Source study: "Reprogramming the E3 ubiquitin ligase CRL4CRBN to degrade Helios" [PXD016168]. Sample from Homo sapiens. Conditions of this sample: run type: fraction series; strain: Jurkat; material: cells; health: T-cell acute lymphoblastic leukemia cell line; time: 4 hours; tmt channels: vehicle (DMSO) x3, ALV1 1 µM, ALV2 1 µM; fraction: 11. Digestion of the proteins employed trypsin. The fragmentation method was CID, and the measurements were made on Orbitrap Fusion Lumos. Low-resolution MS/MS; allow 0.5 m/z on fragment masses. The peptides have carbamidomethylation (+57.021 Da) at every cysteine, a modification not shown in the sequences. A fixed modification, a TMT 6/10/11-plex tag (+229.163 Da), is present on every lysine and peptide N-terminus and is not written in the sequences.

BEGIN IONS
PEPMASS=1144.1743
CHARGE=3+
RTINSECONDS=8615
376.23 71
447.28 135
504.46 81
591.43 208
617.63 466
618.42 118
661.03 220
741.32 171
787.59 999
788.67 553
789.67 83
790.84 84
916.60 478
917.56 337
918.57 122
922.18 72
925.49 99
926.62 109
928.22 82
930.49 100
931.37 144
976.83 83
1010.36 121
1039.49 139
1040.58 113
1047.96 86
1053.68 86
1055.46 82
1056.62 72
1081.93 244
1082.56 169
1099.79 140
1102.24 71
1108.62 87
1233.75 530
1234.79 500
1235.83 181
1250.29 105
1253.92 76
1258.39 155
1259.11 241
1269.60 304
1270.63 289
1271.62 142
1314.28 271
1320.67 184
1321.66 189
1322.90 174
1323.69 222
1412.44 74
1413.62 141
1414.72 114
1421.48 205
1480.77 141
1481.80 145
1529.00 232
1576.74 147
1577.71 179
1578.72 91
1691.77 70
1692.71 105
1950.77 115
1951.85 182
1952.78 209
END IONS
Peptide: FSDCWNTEGSYDCVCSPGYEPVSGAK, very strong, 99%
Theoretical neutral mass: 3429.4994 Da | Explained intensity: 66% | Bonds covered: 16 of 25 | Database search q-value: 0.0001 | Precursor neutral mass: 3429.501 Da
Peak assignments: y1+ 376.23, y2+ 447.28, y3+ 504.46, y4+ 591.43, y10++ 617.63, y11++ 661.03, y6+ 787.59, y6+ isotope 788.67, y13++ 790.84, y7+ 916.60, y7+ isotope 917.56, b5+ 925.49, b13++ 926.62, y15++ 928.22, b6+ 1039.49, b6+ isotope 1040.58, y18++ 1081.93, b16++ 1099.79, y10+ 1233.75, y10+ isotope 1234.79, y21++ 1253.92, b19++ 1258.39, b8+ 1269.60, b8+ isotope 1270.63, y11+ 1320.67, y11+ isotope 1321.66, b10+ 1413.62, b10+ isotope 1414.72, y12+ 1480.77, y12+ isotope 1481.80, b11+ 1576.74, b11+ isotope 1577.71, b12+ 1691.77, b14+ 1950.77